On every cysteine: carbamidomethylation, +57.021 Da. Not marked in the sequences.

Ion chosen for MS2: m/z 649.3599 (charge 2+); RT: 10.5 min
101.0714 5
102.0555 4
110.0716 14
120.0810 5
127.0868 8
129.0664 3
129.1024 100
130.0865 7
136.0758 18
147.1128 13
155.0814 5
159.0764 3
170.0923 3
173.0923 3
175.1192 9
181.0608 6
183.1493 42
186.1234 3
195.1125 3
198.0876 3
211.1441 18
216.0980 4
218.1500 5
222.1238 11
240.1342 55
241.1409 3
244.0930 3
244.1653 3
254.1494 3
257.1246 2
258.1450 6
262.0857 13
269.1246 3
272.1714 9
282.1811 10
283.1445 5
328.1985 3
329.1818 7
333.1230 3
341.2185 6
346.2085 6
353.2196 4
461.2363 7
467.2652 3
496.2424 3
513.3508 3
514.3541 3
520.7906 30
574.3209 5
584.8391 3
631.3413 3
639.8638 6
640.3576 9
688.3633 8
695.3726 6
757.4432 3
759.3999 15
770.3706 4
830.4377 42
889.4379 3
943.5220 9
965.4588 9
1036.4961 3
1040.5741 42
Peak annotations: 101.0714 immonium Q | 102.0555 a(1) | 129.1024 y(1)-H2O | 130.0865 y(1)-NH3 | 147.1128 y(1) | 183.1493 internal PI-CO | 211.1441 internal PI | 216.0980 internal DQ-CO | 218.1500 y(2) | 240.1342 b(2)-H2O | 244.0930 internal DQ | 257.1246 internal AAN | 258.1450 b(2) | 282.1811 internal PIA | 328.1985 y(3)-H2O | 329.1818 y(3)-NH3 | 346.2085 y(3) | 353.2196 internal PIAA | 461.2363 y(4) | 467.2652 internal PIAAN | 520.7906 y(10)++ | 574.3209 y(5) | 584.8391 y(11)++ | 640.3576 prec-H2O++ | 688.3633 y(6) | 759.3999 y(7) | 830.4377 y(8) | 943.5220 y(9) | 1040.5741 y(10)
Hits:
1. EKPIAANLDQAK [0.99]
Matched intensity: 71%
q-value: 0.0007
Cleavage: one end was not made by the enzyme
Order not fixed by the main ion series: none

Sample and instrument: The sample derives from Saccharomyces cerevisiae. Peptides were produced with trypsin as the protease. For these measurements the instrument was Q Exactive HF and fragmentation was done by HCD.